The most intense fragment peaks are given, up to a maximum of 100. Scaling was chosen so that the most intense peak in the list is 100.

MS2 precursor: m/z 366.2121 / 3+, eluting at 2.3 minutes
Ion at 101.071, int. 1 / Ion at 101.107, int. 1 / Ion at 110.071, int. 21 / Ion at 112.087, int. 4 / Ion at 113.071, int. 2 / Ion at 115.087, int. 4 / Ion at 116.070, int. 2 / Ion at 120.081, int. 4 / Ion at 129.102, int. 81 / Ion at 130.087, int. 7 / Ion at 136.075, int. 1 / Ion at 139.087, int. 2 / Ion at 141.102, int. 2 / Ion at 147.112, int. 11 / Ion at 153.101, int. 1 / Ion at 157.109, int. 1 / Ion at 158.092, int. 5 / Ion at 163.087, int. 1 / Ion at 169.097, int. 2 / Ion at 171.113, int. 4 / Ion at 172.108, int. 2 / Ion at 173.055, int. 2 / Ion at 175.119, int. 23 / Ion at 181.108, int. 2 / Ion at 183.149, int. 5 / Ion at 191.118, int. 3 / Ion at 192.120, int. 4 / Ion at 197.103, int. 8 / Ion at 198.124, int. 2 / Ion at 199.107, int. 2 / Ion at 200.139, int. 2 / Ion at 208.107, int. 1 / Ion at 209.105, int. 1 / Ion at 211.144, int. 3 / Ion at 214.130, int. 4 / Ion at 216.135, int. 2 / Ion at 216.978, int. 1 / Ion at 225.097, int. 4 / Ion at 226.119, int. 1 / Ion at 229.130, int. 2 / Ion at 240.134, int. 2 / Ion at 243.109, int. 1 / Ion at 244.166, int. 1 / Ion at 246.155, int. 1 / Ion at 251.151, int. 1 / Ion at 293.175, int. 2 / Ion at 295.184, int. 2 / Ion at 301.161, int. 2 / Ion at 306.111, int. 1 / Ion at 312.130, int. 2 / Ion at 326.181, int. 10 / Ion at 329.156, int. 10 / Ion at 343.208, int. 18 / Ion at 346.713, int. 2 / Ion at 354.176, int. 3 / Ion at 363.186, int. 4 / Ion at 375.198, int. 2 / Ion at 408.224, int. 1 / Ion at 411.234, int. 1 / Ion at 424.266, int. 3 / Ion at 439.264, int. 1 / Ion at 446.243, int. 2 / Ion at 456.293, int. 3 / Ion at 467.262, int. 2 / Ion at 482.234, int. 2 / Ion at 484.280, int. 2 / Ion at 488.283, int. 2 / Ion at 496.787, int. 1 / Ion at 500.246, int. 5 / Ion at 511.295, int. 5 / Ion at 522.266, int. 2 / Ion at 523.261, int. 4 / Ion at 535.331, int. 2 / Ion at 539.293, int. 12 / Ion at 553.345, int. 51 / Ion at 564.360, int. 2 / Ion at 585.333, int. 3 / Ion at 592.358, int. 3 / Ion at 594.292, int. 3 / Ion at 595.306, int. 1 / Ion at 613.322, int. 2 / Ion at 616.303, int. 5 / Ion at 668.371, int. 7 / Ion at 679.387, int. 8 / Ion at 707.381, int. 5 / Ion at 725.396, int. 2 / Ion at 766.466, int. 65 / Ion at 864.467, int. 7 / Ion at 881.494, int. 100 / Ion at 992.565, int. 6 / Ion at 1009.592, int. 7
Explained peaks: 175.119: y(1), 246.155: y(2), 343.208: y(3), 172.108: y(3)++, 456.293: y(4), 553.345: y(5), 766.466: y(7), 881.494: y(8), 1009.592: y(9), 216.135: b(2), 157.109: y(1)-H2O, 158.092: y(1)-NH3, 229.130: y(2)-NH3, 326.181: y(3)-NH3, 439.264: y(4)-NH3, 346.713: y(6)-NH3++, 864.467: y(8)-NH3, 992.565: y(9)-NH3, 496.787: y(9)-NH3++, 198.124: b(2)-H2O, 199.107: b(2)-NH3, 141.102: PA-CO internal, 169.097: PA internal, 173.055: DG internal, 183.149: PL-CO internal, 211.144: PL internal, 214.130: GR internal, 329.156: DGR internal, 424.266: GRPL internal, 101.107: imm(K), 112.087: imm(R-NH3)
Best match: SKDGRPLPAR, probability 99%
Elemental formula: C46H81N17O14; Error: -0.4 ppm; Bond coverage: 8 of 9; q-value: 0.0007

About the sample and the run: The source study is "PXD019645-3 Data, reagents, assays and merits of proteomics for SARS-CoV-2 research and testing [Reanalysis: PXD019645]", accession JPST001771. Sample details: material: cells. Digestion protease: trypsin. The instrument was Orbitrap Fusion Lumos.